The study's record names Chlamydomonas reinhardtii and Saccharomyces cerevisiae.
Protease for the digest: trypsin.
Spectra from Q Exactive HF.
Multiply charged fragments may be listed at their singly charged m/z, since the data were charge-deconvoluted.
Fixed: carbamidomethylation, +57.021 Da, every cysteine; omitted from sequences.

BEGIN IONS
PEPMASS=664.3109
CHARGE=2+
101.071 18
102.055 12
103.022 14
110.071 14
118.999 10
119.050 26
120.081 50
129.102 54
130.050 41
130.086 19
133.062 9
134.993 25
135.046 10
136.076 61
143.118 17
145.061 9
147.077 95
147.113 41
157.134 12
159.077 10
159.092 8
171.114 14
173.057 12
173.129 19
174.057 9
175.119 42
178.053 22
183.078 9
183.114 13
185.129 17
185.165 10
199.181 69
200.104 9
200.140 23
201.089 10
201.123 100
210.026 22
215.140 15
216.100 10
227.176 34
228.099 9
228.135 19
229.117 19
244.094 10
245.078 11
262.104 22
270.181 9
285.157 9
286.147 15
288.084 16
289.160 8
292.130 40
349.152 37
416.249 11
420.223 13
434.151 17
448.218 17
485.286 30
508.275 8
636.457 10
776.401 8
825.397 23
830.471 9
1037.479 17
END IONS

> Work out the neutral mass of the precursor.
First m/z − 1.00728, then × 2: 1326.607 Da.

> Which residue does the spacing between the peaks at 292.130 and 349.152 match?
They sit 57.022 apart, and that matches glycine (G) (residue mass 57.021).

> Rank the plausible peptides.
YQGVIYGIDGDQ, 99%

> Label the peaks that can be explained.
{"y1": 147.077, "imm Y": 136.076, "y1-NH3": 130.050, "b2": 292.130, "b3": 349.152, "y2": 262.104, "imm Q": 101.071, "b4": 448.218, "y4": 434.151, "internal DGD": 288.084, "a4": 420.223, "y2-NH3": 245.078, "y2-H2O": 244.094, "internal QGV": 285.157, "internal GVI": 270.181}

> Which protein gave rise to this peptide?
Poly(A) ribonuclease POP2 (POP2, P39008, Saccharomyces cerevisiae), residues 422 to 433.

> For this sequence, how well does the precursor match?
With a calculated m/z of 664.3119, the error comes to -1.5 ppm.